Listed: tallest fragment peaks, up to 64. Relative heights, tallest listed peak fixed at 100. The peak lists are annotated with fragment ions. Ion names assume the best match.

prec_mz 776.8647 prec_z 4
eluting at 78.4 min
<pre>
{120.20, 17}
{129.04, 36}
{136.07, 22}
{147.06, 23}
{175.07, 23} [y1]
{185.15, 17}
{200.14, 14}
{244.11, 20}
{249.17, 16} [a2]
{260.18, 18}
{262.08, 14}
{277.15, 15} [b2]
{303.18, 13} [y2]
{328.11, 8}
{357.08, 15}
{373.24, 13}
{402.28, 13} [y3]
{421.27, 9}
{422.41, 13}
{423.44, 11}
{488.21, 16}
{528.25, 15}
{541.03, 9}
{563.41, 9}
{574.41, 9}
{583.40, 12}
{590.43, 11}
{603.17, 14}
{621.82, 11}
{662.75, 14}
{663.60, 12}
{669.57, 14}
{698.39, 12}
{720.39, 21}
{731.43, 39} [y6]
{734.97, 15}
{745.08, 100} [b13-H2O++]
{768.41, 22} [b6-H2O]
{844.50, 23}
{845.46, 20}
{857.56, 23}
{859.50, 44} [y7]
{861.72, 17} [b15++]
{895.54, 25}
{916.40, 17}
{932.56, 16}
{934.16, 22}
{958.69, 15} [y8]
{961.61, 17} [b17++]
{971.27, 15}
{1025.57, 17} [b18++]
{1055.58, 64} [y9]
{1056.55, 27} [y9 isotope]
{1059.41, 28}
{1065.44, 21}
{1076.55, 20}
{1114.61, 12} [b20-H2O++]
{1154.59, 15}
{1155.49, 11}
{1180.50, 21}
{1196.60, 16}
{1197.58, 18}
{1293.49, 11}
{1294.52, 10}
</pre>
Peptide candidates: {"FEFQPHMGDMASQLCAQQPVQSELVQR": 0.90}
Mods: none | Share of listed intensity explained: 37% | Species: Mus musculus | Order not shown by the fragments: F1-E2, F3-C15, A16-Q17, S22-L24

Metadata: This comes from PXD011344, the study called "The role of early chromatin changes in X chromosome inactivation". Sample organism: Mus musculus. Experimental condition: strain: TX1072 female embryonic stem cell line or derived clone; material: embryonic stem cell nuclear extract; extract: anti-FLAG immunoprecipitation, on-bead digest. Proteins were digested with trypsin. Fragment spectra were generated by HCD and measured on Orbitrap Fusion. Low-resolution MS/MS; allow 0.5 m/z on fragment masses.